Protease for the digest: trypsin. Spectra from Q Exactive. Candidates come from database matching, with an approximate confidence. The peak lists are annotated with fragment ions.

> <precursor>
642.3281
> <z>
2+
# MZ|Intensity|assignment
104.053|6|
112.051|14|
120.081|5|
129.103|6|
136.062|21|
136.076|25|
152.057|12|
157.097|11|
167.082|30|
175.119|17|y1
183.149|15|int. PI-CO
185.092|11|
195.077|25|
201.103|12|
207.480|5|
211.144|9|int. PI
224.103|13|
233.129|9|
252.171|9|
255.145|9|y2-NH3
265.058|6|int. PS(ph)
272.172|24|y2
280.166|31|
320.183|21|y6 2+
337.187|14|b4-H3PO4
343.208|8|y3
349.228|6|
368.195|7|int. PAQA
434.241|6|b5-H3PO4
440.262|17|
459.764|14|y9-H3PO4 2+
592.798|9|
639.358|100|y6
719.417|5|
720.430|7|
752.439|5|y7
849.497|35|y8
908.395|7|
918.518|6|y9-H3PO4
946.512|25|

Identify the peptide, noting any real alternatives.
LGPS(ph)PIPAQAPR 0.99

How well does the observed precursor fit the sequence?
Calc. m/z 642.3290, error -1.4 ppm.

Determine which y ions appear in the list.
y1, y2, y3, y6, y7 and y8.